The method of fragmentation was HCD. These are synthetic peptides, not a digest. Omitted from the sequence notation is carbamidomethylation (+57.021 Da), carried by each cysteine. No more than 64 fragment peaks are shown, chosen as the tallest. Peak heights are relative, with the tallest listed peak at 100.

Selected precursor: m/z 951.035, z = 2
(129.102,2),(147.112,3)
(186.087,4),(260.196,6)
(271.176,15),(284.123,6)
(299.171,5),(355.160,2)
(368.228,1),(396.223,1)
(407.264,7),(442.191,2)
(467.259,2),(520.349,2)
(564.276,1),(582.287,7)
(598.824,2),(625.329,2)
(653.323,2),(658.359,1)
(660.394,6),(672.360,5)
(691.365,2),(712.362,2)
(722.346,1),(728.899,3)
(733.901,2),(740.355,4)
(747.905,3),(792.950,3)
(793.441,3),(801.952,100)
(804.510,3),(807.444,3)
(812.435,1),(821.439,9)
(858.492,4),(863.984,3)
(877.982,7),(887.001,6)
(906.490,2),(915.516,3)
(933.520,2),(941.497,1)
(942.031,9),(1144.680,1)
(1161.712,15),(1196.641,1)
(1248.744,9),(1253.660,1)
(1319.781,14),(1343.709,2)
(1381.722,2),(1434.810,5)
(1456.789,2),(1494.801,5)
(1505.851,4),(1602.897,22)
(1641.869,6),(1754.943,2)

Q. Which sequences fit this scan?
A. AGGLPADASPLFRQLFLK
Match confidence: secure, 99%

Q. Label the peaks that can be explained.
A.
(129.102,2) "y1-H2O+",(147.112,3) "y1+"
(186.087,4) "b3+",(260.196,6) "y2+"
(271.176,15) "a4+",(284.123,6) "int. PAD"
(299.171,5) "b4+",(355.160,2) "int. PADA"
(368.228,1) "a5+",(396.223,1) "b5+"
(407.264,7) "y3+",(442.191,2) "int. PADAS"
(467.259,2) "b6+",(520.349,2) "y4+"
(564.276,1) "b7-H2O+",(582.287,7) "b7+"
(598.824,2) "none",(625.329,2) "a8+"
(653.323,2) "b8+",(658.359,1) "none"
(660.394,6) "y11++",(672.360,5) "none"
(691.365,2) "b14++",(712.362,2) "a9+"
(722.346,1) "b9-H2O+",(728.899,3) "none"
(733.901,2) "none",(740.355,4) "b9+"
(747.905,3) "b15++",(792.950,3) "y14-H2O++"
(793.441,3) "y14-NH3++",(801.952,100) "y14++"
(804.510,3) "y6+",(807.444,3) "none"
(812.435,1) "b16-H2O++",(821.439,9) "b16++"
(858.492,4) "y15++",(863.984,3) "none"
(877.982,7) "b17++",(887.001,6) "y16++"
(906.490,2) "none",(915.516,3) "y17++"
(933.520,2) "none",(941.497,1) "none"
(942.031,9) "p-H2O++",(1144.680,1) "y9-NH3+"
(1161.712,15) "y9+",(1196.641,1) "none"
(1248.744,9) "y10+",(1253.660,1) "b13+"
(1319.781,14) "y11+",(1343.709,2) "none"
(1381.722,2) "b14+",(1434.810,5) "y12+"
(1456.789,2) "none",(1494.801,5) "b15+"
(1505.851,4) "y13+",(1602.897,22) "y14+"
(1641.869,6) "b16+",(1754.943,2) "b17+"